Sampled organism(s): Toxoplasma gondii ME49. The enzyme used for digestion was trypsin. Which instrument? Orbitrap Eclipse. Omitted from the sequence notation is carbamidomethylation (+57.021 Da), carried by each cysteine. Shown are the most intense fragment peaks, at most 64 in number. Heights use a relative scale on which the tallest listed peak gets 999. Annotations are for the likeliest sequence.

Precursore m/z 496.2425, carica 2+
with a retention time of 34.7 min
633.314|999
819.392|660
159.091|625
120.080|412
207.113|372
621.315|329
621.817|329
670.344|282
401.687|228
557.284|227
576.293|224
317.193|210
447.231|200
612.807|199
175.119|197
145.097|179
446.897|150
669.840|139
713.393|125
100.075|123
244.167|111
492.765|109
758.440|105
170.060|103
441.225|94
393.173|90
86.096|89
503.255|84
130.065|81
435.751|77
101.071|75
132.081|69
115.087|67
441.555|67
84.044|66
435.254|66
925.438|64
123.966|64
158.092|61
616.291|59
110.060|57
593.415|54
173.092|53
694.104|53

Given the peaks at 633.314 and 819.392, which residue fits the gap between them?
The two peaks differ by 186.078; this matches tryptophan (W), residue mass 186.079.

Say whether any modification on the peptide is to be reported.
The answer is no.

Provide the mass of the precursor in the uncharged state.
990.470 Da, obtained as 2 × (m/z − 1.00728).

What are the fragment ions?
{"immonium Q-NH3": 84.044, "immonium L/I": 86.096, "immonium Q": 101.071, "a2": 145.097, "y1-NH3": 158.092, "immonium W": 159.091, "b2": 173.092, "y1": 175.119, "y6-NH3^2": 401.687, "y4": 576.293, "y5-NH3": 616.291, "y5": 633.314, "y6": 819.392}

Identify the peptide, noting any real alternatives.
1. ATWGQLCR 0.99

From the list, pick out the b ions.
b2.

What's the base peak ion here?
The signal at m/z 633.314 is annotated y5: the last 5 residues (GQLCR), charge 1+.

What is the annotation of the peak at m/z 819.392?
Assignment for m/z 819.392: y6, i.e. the last 6 residues (WGQLCR), charge 1+.